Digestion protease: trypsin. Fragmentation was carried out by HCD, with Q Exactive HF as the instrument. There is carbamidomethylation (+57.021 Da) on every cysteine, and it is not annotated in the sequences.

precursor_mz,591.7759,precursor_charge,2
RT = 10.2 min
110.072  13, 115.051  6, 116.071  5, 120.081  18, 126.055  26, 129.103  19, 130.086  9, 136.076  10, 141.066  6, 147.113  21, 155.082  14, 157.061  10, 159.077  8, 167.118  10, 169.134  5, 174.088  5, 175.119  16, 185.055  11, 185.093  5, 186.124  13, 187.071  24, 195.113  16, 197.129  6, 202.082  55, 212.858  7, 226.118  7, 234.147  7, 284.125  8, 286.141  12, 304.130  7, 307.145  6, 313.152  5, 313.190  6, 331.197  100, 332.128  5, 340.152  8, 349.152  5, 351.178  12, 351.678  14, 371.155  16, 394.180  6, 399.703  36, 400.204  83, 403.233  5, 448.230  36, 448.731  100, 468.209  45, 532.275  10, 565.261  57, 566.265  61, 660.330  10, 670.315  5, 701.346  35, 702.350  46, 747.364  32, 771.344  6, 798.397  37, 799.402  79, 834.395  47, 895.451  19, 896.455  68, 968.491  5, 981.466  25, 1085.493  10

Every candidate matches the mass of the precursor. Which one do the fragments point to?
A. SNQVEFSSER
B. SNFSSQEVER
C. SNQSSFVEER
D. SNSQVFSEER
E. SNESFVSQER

The answer is B. Matches (b and y ions) = 4 for A, 9 for B, 4 for C, 3 for D and 3 for E.

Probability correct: 90%
Fragment assignments: y1+ +R (175.119); y3+ +VE (403.233); y4+ +E (532.275); y5+ +Q (660.330); y6+ +S (747.364); y7+ +S (834.395); y8+ +F (981.466); b2+ +SN (202.082); b3+ +F (349.152); b2-NH3+ (185.055); b3-NH3+ (332.128); a2+ (174.088); imm F (120.081)